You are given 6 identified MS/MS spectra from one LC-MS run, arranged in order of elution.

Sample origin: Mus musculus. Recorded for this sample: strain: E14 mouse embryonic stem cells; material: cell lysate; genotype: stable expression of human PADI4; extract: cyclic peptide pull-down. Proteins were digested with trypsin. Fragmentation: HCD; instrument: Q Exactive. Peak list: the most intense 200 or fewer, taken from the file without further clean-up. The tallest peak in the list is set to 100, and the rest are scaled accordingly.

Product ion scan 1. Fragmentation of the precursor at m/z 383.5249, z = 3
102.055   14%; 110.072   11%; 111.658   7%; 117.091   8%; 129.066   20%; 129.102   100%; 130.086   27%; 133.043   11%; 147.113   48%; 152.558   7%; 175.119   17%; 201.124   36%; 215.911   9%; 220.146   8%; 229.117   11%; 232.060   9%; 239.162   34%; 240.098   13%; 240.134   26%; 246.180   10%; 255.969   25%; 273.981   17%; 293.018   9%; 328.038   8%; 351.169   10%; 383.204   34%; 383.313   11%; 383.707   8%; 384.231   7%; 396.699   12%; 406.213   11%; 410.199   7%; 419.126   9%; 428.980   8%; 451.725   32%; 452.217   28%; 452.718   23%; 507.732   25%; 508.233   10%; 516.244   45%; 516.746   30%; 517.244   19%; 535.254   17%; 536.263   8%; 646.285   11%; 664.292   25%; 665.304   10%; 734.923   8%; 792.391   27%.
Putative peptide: VEQKEEC(+57.02)VK (0.99)
Labelled peaks: 129.10: y1-H2O; 147.11: y1; 516.24: y8-H2O 2+; 201.12: a2; 451.73: y7-H2O 2+; 516.75: y8-H2O 2+ isotope; 452.22: y7-NH3 2+; 130.09: y1-NH3; 792.39: y6; 664.29: y5; 452.72: y7-NH3 2+ isotope; 517.24: y4-H2O; 535.25: y4; 102.06: imm. E; 396.70: y6 2+; 229.12: b2; 406.21: y3; 646.29: y5-H2O; 133.04: imm. C(cam); 246.18: y2

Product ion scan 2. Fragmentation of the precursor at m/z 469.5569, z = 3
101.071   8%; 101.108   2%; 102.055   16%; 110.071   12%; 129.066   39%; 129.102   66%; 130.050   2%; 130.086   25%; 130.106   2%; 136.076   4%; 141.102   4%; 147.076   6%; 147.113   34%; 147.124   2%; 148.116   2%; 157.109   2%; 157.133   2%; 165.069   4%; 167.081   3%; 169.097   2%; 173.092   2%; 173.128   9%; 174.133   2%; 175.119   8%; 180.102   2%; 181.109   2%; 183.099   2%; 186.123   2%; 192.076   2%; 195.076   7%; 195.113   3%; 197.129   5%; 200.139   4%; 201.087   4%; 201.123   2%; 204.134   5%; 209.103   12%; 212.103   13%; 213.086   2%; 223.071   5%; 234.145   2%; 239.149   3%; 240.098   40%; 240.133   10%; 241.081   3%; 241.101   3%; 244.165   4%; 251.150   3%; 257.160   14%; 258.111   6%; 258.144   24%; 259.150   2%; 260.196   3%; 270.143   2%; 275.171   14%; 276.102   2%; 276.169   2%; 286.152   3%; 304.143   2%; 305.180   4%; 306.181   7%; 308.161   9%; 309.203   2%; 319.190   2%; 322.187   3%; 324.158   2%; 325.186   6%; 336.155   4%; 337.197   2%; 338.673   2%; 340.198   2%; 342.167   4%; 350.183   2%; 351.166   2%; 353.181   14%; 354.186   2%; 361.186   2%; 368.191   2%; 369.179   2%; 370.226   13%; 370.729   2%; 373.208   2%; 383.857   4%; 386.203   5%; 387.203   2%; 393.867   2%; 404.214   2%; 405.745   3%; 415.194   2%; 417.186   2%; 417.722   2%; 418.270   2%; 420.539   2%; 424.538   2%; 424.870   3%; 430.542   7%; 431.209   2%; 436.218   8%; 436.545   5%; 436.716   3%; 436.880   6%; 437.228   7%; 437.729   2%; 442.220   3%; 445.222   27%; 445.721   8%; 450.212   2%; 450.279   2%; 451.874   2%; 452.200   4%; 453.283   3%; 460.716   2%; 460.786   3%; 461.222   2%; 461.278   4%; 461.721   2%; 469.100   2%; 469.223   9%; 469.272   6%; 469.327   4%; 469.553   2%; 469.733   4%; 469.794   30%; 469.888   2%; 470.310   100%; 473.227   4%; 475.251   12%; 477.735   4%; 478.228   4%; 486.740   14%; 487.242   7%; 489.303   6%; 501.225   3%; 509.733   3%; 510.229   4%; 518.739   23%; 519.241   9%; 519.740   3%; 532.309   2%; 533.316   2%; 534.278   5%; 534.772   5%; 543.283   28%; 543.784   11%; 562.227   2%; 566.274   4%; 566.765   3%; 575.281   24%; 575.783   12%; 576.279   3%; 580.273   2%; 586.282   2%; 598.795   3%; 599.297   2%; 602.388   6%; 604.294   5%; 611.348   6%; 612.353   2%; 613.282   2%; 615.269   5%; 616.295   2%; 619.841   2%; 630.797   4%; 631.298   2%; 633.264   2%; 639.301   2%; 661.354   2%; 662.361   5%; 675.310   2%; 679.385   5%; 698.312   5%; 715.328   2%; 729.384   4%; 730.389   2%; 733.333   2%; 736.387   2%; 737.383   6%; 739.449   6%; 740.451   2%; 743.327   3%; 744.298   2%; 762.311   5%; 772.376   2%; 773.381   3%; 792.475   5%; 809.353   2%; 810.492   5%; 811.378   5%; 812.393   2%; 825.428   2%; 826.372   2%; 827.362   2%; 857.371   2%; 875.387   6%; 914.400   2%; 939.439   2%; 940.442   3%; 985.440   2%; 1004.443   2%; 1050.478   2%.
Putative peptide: EQLM(+15.99)REEAEQK (0.99)
Labelled peaks: 129.10: y1-H2O; 240.10: b2-H2O; 147.11: y1; 543.28: y9-CH4SO 2+; 445.22: y7 2+; 130.09: y1-NH3; 575.28: y9 2+; 258.14: y2-NH3; 518.74: y8 2+; 102.06: a1; 353.18: b3-H2O; 486.74: y8-CH4SO 2+; 257.16: y2-H2O; 275.17: y2; 575.78: y9 2+ isotope; 475.25: y4; 543.78: y9-CH4SO 2+ isotope; 519.24: y8 2+ isotope; 436.22: y7-H2O 2+; 101.07: imm. Q; 445.72: y7 2+ isotope; 487.24: y8-CH4SO 2+ isotope; 258.11: b2; 386.20: y3-H2O; 604.29: y5; 630.80: y10-NH3 2+; 510.23: y8-NH3 2+; 566.27: y9-H2O 2+; 383.86: y9 3+; 436.72: y7-H2O 2+ isotope; 576.28: y9 2+ 2nd isotope; 241.10: b2-H2O isotope; 241.08: b2-NH3; 509.73: y8-H2O 2+; 566.77: y9-NH3 2+; 519.74: y8 2+ 2nd isotope; 130.11: y1-H2O isotope; 404.21: y3; 354.19: b3-H2O isotope; 631.30: y10-NH3 2+ isotope; 415.19: int. REE; 562.23: int. M(+15.99)REE; 733.33: y6; 148.12: y1 isotope; 101.11: imm. K; 387.20: y3-H2O isotope; 586.28: y5-H2O; 715.33: y6-H2O; 914.40: b7-H2O; 259.15: y2-NH3 isotope; 985.44: b8-H2O

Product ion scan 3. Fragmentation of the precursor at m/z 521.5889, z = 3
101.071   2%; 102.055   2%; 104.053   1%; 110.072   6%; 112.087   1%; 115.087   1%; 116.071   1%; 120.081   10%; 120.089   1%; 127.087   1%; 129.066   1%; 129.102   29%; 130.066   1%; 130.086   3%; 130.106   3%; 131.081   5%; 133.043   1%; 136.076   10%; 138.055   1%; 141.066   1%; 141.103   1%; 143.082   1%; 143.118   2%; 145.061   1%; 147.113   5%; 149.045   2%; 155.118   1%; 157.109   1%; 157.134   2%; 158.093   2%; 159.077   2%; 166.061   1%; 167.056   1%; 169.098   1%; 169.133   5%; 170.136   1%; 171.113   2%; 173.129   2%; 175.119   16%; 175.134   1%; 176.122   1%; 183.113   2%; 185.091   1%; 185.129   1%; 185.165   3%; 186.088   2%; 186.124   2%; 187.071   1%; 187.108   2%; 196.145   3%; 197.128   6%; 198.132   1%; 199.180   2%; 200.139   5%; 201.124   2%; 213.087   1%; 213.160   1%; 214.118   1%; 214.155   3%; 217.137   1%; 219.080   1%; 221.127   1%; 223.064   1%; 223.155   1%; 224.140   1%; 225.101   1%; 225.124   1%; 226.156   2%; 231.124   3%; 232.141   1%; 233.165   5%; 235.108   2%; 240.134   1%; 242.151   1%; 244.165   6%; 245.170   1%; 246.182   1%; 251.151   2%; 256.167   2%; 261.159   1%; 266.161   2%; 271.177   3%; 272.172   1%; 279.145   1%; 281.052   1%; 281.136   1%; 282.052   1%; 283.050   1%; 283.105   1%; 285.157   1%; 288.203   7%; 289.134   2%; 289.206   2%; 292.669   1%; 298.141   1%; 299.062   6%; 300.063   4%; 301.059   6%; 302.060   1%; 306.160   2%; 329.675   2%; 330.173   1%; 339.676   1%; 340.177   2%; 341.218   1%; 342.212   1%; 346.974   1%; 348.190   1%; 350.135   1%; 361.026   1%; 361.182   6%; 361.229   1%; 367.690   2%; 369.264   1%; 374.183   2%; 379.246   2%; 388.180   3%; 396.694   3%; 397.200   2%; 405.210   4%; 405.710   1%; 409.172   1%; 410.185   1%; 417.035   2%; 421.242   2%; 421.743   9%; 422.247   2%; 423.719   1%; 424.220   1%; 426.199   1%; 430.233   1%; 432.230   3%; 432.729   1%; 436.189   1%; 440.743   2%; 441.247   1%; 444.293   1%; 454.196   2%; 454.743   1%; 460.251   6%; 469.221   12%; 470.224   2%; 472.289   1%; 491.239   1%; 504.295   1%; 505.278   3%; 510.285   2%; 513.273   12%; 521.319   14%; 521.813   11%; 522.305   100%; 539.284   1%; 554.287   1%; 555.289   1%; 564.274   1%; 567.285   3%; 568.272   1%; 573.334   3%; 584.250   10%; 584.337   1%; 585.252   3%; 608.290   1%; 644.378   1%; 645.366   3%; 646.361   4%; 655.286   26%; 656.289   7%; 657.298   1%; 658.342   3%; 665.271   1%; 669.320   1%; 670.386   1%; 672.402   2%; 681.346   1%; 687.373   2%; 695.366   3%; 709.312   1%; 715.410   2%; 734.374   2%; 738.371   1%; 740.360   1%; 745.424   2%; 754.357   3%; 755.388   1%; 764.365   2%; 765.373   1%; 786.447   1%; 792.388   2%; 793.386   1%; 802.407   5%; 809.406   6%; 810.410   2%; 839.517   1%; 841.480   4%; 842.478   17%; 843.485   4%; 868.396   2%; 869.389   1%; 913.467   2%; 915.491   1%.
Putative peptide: KHIMGQNVADYMR (0.99)
Labelled peaks: 655.29: y5; 175.12: y1; 469.22: y3; 584.25: y4; 136.08: imm. Y; 656.29: y5 isotope; 110.07: imm. H; 809.41: b7; 405.21: b7 2+; 585.25: y4 isotope; 695.37: b6; 396.69: b7-NH3 2+; 754.36: y6; 792.39: b7-NH3; 379.25: b3; 158.09: y1-NH3; 470.22: y3 isotope; 289.13: y2-NH3; 101.07: imm. Q; 266.16: b2; 810.41: b7 isotope; 397.20: b7-NH3 2+ isotope; 868.40: y7; 306.16: y2; 510.29: b4; 104.05: imm. M; 405.71: b7 2+ isotope; 348.19: b6 2+; 157.11: y1-H2O; 657.30: y5 2nd isotope; 112.09: imm. R-NH3; 285.16: int. NVA; 793.39: b7-NH3 isotope; 350.14: int. ADY; 339.68: b6-NH3 2+; 176.12: y1 isotope; 454.74: b8 2+
Further peaks fit a co-eluting peptide: QLDNIVGER (2+), giving 242.15: b2; 361.18: y3; 460.25: y4; 573.33: y5; 802.41: y7; 915.49: y8

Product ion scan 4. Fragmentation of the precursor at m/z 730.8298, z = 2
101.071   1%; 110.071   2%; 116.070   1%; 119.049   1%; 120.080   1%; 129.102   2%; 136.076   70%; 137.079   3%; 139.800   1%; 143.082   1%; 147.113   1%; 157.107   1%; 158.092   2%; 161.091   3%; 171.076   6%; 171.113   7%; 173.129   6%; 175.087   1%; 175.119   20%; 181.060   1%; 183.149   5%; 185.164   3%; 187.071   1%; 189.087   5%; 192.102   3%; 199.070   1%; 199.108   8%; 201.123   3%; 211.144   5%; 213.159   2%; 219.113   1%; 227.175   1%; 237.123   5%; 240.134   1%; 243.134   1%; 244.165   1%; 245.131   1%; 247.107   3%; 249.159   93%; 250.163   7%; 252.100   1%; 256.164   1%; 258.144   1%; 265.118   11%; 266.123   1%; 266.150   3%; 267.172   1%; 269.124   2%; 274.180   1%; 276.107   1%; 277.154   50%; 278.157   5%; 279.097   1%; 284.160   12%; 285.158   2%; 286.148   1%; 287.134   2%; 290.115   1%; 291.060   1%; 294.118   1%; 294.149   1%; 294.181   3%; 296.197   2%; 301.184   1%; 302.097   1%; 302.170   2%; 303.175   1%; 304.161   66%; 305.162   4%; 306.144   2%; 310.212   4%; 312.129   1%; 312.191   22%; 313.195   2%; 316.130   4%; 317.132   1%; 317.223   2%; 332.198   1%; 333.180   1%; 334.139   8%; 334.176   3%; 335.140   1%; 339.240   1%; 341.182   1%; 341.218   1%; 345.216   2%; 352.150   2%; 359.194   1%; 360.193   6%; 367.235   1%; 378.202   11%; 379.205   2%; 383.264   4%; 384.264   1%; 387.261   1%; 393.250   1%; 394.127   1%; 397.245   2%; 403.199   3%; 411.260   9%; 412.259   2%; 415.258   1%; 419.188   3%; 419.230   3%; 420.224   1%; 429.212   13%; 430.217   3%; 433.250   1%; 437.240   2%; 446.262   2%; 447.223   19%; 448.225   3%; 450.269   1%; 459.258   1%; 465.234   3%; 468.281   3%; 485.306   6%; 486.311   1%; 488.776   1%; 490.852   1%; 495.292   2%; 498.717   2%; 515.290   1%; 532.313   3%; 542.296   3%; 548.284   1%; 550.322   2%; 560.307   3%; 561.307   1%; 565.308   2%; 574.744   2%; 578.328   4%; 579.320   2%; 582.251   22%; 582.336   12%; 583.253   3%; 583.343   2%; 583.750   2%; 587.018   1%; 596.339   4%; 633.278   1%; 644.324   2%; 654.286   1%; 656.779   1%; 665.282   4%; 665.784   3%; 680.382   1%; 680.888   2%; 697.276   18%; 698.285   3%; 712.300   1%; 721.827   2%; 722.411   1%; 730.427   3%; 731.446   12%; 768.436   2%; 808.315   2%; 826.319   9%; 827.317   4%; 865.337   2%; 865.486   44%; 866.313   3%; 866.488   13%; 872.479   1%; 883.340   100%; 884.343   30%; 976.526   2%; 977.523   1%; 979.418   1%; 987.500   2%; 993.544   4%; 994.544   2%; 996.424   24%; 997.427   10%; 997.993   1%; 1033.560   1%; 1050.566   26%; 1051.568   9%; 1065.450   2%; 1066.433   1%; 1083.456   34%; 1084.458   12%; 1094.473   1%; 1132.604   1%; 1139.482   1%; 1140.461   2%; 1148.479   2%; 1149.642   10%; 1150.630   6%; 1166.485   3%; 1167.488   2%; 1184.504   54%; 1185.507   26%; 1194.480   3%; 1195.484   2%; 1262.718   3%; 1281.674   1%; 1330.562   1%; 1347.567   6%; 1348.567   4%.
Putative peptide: IYTSIGEDYDER (0.99)
Labelled peaks: 883.34: y7; 249.16: a2; 136.08: imm. Y; 304.16: y2; 1184.50: y10; 277.15: b2; 1083.46: y9; 884.34: y7 isotope; 1185.51: y10 isotope; 996.42: y8; 582.25: y4; 175.12: y1; 447.22: b4-H2O; 697.28: y5; 1084.46: y9 isotope; 284.16: int. TSI-H2O; 265.12: int. YT; 378.20: b3; 997.43: y8 isotope; 826.32: y6; 334.14: int. YTS-H2O; 250.16: a2 isotope; 171.11: int. IG; 173.13: int. SI-CO; 1347.57: y11; 360.19: b3-H2O; 171.08: int. TS-H2O; 189.09: int. TS; 237.12: int. YT-CO; 278.16: b2 isotope; 305.16: y2 isotope; 665.28: y11-H2O 2+; 827.32: y6 isotope; 1348.57: y11 isotope; 137.08: imm. Y isotope; 465.23: b4; 560.31: b5-H2O; 161.09: int. TS-CO; 448.23: b4-H2O isotope; 201.12: int. SI; 698.29: y5 isotope; 866.31: y7-NH3; 419.19: y3; 583.25: y4 isotope; 1166.49: y10-H2O; 665.78: y11-H2O 2+ isotope; 247.11: int. YT-H2O; 437.24: a4; 498.72: y8 2+; 1065.45: y9-H2O; 287.13: y2-NH3; 302.17: int. TSI; 1167.49: y10-H2O isotope; 352.15: int. YTS; 379.21: b3 isotope; 808.32: y6-H2O; 865.34: y7-H2O; 721.83: prec-H2O 2+; 158.09: y1-NH3; 302.10: int. GED; 286.15: y2-H2O; 258.14: int. SIG; 1139.48: b10-H2O; 1066.43: y9-NH3; 561.31: b5-H2O isotope; 240.13: int. SIG-H2O; 157.11: y1-H2O; 279.10: int. DY; 335.14: int. YTS-H2O isotope; 359.19: int. TSIG; 187.07: int. GE; 266.12: int. YT isotope; 303.18: int. TSI isotope; 394.13: int. DYD

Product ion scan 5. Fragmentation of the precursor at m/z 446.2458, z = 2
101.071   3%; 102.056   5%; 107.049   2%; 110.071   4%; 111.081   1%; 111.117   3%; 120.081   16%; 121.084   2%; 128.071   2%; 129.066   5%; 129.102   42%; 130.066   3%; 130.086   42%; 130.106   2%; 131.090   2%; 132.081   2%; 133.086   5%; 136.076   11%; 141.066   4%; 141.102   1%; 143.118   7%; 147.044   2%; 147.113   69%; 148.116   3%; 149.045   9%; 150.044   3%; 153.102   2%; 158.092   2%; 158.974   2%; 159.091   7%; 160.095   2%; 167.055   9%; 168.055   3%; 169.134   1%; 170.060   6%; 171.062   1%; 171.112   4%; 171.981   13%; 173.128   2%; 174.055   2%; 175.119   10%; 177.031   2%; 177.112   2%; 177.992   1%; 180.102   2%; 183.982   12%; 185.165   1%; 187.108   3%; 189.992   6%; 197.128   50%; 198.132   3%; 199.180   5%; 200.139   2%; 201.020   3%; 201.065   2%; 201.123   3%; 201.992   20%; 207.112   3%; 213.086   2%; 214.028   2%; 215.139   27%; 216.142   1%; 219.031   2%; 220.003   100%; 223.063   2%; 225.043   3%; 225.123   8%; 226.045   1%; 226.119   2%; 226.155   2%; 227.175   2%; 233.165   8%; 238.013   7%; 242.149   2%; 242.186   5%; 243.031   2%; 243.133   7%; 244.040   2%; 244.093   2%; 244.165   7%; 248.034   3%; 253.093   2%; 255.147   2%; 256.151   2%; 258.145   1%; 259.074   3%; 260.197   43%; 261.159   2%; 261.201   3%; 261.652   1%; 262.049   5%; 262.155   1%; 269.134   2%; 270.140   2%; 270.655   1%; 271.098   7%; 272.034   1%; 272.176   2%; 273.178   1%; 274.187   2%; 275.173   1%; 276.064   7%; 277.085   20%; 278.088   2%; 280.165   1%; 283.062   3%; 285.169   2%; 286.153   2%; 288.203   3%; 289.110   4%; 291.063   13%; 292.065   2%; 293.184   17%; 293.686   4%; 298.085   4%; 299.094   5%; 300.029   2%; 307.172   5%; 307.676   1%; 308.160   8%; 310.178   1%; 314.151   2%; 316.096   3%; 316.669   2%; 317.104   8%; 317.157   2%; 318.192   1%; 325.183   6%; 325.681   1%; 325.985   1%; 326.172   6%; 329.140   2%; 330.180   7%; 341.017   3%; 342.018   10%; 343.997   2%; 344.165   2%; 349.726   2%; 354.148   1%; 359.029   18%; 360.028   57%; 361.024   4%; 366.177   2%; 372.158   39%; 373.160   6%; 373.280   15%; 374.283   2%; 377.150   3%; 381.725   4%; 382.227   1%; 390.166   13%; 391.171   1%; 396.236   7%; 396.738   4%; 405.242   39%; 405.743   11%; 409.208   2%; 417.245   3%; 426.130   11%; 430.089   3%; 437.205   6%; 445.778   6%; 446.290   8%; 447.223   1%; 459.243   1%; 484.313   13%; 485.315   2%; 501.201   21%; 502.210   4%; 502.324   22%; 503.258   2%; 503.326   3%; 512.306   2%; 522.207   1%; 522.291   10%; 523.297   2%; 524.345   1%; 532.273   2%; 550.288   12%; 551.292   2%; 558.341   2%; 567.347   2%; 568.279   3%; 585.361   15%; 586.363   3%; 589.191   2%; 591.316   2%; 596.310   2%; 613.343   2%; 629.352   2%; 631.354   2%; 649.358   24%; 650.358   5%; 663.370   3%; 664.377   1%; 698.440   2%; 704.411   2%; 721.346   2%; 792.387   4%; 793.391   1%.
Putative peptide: ELM(+15.99)ELLK (0.99)
Labelled peaks: 147.11: y1; 260.20: y2; 129.10: y1-H2O; 130.09: y1-NH3; 372.16: b3-H2O; 215.14: a2; 649.36: y5; 502.32: y4; 501.20: b4-H2O; 293.18: y5-CH4SO 2+; 585.36: y5-CH4SO; 373.28: y3; 484.31: y4-H2O; 390.17: b3; 225.12: b2-H2O; 243.13: b2; 325.18: y5 2+; 326.17: b3-CH4SO; 373.16: b3-H2O isotope; 650.36: y5 isotope; 242.19: y2-H2O; 102.06: a1; 381.73: y6 2+; 293.69: y5-CH4SO 2+ isotope; 586.36: y5-CH4SO isotope; 261.20: y2 isotope; 148.12: y1 isotope; 503.33: y4 isotope; 374.28: y3 isotope; 130.11: y1-H2O isotope; 316.67: y5-NH3 2+; 349.73: y6-CH4SO 2+; 485.32: y4-H2O isotope; 698.44: y6-CH4SO; 131.09: y1-NH3 isotope; 382.23: y6 2+ isotope; 216.14: a2 isotope; 325.68: y5 2+ isotope; 391.17: b3 isotope

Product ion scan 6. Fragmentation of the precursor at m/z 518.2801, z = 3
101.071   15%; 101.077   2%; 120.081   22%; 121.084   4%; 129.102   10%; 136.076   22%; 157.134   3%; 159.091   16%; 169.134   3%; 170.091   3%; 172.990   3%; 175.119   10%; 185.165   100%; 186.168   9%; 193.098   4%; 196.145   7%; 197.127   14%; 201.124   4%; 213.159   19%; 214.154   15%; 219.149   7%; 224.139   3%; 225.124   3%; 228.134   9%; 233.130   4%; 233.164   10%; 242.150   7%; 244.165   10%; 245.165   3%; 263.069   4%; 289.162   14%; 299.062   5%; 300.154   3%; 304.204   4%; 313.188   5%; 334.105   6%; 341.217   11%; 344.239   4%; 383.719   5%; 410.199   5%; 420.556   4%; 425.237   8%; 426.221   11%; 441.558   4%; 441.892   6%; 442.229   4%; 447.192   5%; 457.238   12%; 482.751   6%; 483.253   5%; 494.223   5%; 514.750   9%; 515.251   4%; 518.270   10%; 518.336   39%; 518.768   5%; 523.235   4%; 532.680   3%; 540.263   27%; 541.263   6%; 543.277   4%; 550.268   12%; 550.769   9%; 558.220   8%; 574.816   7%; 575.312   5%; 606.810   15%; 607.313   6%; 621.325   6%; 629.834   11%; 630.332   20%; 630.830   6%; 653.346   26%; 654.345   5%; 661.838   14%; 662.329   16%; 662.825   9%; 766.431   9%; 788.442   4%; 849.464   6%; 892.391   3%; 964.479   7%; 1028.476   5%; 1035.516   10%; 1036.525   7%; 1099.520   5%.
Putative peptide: LVQLADM(+15.99)LLNHNR (0.99)
Labelled peaks: 185.17: a2; 540.26: y4; 653.35: y5; 213.16: b2; 662.33: y11-NH3 2+; 101.07: imm. Q; 606.81: y10 2+; 214.15: int. QL-CO; 289.16: y2; 661.84: y11-H2O 2+; 550.27: y9 2+; 457.24: y7 2+; 341.22: b3; 426.22: y3; 175.12: y1; 518.27: y9-CH4SO 2+; 766.43: y6; 228.13: int. VQ; 662.83: y11-NH3 2+ isotope; 186.17: a2 isotope; 514.75: y8 2+; 550.77: y9 2+ isotope; 425.24: y7-CH4SO 2+; 242.15: int. QL; 334.11: int. ADM(+15.99); 541.26: y4 isotope; 482.75: y8-CH4SO 2+; 607.31: y10 2+ isotope; 849.46: y7-CH4SO; 383.72: y6 2+; 654.35: y5 isotope; 518.77: y9-CH4SO 2+ isotope; 313.19: int. QLA; 1099.52: y9; 483.25: y8-CH4SO 2+ isotope; 447.19: int. LADM(+15.99); 263.07: int. DM(+15.99); 515.25: y8 2+ isotope; 523.24: y4-NH3; 300.15: int. LAD